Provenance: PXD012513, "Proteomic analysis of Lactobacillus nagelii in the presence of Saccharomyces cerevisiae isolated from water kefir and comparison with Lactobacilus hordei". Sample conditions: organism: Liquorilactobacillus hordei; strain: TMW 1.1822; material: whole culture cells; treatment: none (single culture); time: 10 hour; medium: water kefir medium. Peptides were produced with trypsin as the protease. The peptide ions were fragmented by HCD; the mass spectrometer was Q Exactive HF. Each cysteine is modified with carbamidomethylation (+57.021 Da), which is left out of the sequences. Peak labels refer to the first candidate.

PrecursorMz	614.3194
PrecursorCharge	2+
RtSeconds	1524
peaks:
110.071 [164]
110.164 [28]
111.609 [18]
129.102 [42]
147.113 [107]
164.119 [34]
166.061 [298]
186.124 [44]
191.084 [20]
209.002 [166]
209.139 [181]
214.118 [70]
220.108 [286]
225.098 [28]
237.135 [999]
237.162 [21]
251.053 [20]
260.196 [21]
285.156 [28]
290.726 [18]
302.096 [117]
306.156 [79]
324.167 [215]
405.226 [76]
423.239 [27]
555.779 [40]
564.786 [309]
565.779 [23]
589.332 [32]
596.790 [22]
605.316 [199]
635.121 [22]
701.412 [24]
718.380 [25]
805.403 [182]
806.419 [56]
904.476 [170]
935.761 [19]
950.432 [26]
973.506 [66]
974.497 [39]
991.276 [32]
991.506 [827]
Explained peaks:
110.071 imm(H)
129.102 y1-18
147.113 y1
209.139 a2
225.098 int(HS)
237.135 b2
260.196 y2
306.156 b3-18
324.167 b3
405.226 b4-18
423.239 b4
555.779 y11-18^2
564.786 y11^2
589.332 y6
605.316 precursor-18^2
718.380 y7
805.403 y8
904.476 y9
950.432 b10-18
991.506 y10
Proposed peptide: VHSVSEGNGTLK
Certainty: near certain, 99%
Also possible: n/a
PTMs: none
Chemical formula: C51H86N16O19
Calculated monoisotopic mass: 1226.6255 Da
Mass error: -1.0 ppm
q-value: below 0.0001
From protein: Tryptophan synthase beta chain (trpB, A0A3S6QVV3)
Taxon: Liquorilactobacillus hordei
Order not fixed by the main ion series: G7-T10